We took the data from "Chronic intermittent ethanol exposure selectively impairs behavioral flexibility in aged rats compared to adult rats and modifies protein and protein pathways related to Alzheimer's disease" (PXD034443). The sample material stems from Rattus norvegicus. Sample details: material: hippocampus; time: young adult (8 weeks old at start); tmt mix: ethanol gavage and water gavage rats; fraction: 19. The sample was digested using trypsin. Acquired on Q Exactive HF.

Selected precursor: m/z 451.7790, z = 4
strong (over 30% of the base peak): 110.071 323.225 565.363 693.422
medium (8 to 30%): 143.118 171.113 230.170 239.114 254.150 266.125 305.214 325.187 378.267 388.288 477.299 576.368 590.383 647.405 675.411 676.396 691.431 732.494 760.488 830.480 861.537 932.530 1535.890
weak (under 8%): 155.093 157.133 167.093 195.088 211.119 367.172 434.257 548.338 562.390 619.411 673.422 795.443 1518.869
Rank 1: [TMTpro]-IGITAITHQNK[TMTpro]
Reliability: 85%
PTMs: a TMTpro tag on the N-terminus and a TMTpro tag on K11
Explained intensity: 44%
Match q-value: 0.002
From protein: receptor protein-tyrosine kinase (Epha4, D3ZZK3)
Location: 954-964
Species: Rattus norvegicus
Measured neutral mass: 1803.087 Da
Annotated peaks: 110.071 imm H, 305.214 whole tag, 367.172 internal THQ, 548.338 y2-NH3+, 565.363 y2+, 675.411 y3-H2O+, 676.396 y3-NH3+, 693.422 y3+, 732.494 a5+, 760.488 b5+, 830.480 y4+